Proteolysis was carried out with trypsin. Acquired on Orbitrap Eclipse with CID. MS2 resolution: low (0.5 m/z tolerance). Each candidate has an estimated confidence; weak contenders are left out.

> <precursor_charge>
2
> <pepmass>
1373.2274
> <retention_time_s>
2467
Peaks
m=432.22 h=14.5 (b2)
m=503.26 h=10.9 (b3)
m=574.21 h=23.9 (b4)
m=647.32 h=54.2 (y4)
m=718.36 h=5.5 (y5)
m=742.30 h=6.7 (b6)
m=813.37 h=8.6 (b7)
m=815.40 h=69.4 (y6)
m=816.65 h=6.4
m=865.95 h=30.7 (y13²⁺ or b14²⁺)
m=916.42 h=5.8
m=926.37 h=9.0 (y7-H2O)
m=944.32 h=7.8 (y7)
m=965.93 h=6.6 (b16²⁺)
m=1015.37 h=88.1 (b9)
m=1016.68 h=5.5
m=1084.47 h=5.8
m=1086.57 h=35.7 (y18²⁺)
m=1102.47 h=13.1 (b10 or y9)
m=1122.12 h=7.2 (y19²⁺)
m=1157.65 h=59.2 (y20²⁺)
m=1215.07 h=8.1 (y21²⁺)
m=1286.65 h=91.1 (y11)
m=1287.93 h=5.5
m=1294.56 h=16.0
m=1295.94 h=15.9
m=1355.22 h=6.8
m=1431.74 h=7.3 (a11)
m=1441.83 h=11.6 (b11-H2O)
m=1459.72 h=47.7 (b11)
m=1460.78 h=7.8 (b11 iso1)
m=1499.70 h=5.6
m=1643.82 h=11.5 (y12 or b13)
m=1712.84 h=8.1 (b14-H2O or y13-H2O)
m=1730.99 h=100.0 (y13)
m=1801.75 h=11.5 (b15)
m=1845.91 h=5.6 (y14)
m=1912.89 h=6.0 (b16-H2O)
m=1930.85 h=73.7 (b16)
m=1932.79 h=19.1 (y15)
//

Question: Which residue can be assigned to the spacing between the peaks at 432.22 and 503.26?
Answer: Gap: 71.04 | Match: alanine (A) | Residue mass: 71.04

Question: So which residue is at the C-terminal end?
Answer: K = lysine.

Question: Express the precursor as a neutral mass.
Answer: The calculation (m/z − 1.00728) × 2 returns 2744.440 Da.

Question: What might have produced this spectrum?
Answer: [+229.1629]-SDAAPAASDSK[+229.1629]PSSAEPAPSSK[+229.1629] [confident, 99%]

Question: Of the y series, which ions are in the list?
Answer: y4, y5, y6, y7, y11, y13, y14, y15, y18, y19, y20 and y21.

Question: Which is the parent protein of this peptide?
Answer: Brain acid soluble protein 1 (Basp1, Q91XV3), residues 160 to 181.

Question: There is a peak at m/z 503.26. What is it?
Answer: At m/z 503.26 the ion is b3, which denotes the first 3 residues (SDA), charge 1+.